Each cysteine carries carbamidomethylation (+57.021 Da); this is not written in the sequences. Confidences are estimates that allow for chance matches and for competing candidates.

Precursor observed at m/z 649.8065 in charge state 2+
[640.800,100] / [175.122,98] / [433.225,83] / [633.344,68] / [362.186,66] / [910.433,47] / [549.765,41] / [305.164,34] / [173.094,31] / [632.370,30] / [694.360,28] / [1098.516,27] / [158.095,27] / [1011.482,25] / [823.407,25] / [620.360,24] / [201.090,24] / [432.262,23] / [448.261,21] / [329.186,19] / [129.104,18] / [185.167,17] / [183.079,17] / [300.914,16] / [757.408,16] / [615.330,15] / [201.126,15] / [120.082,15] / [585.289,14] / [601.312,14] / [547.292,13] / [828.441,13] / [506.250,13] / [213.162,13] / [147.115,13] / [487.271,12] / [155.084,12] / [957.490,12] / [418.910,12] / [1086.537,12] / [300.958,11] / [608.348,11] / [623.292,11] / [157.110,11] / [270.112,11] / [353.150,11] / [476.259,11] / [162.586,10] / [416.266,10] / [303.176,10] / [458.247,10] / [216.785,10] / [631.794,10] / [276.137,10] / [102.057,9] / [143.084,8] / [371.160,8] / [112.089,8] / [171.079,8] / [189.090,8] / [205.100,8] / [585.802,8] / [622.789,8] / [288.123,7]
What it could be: {"EASTSEFDREK": "confident"}
Molecular formula: C53H83N15O23 | Theoretical neutral mass: 1297.5786 Da | Mass error: +15.3 ppm | Intensity explained: 38% | Backbone bonds with an ion: 9 of 10 | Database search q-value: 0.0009 | Protein match: Chaperonin GroEL (groL, A0A1D2LTB7) | Position in protein: 352-362 | Specificity: one end was not made by the enzyme
Fragment annotation:
- 147.115: y1
- 432.262: y3
- 547.292: y4
- 694.360: y5
- 823.407: y6
- 910.433: y7
- 1011.482: y8
- 506.250: y8^2
- 1098.516: y9
- 549.765: y9^2
- 585.289: y10^2
- 201.090: b2
- 288.123: b3
- 129.104: y1-18
- 183.079: b2-18
- 270.112: b3-18
- 371.160: b4-18
- 102.057: a1
- 173.094: a2
- 640.800: prec-18^2
- 112.089: immonium R-17
- 120.082: immonium F

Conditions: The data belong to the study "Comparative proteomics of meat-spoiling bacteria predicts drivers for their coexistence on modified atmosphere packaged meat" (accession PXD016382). Proteins were digested with trypsin. Instrument: Q Exactive HF-X (fragmentation by HCD).